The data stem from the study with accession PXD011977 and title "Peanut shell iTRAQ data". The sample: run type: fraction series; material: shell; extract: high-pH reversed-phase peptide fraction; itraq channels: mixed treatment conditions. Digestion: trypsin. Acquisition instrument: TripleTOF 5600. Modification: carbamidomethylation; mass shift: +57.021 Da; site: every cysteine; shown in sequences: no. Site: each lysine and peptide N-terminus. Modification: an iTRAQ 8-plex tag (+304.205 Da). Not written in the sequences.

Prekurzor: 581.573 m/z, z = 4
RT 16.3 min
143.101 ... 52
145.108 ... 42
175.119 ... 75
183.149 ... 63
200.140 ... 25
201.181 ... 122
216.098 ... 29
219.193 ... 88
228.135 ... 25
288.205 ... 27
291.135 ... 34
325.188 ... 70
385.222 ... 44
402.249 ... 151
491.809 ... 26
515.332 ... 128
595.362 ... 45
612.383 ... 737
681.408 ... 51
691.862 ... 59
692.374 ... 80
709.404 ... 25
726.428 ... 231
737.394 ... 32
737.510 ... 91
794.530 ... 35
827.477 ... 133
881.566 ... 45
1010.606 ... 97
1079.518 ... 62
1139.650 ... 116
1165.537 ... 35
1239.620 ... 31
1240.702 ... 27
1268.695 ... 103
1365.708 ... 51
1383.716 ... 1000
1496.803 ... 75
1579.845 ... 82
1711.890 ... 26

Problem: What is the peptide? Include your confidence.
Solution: {"KGSEEEDITNPINLR": "secure, 99%"}

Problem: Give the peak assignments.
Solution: 175.119 = y1+, 288.205 = y2+, 402.249 = y3+, 515.332 = y4+, 612.383 = y5+, 726.428 = y6+, 827.477 = y7+, 737.510 = b1+, 794.530 = b2+, 881.566 = b3+, 1010.606 = b4+, 1139.650 = b5+, 1268.695 = b6+, 1383.716 = b7+, 692.374 = b7++, 1496.803 = b8+, 1711.890 = b10+, 385.222 = y3-NH3+, 595.362 = y5-NH3+, 709.404 = y6-NH3+, 1365.708 = b7-H2O+, 1579.845 = b9-H2O+, 1240.702 = a6+, 200.140 = IN-CO internal, 216.098 = TN internal, 228.135 = IN internal, 325.188 = NPI internal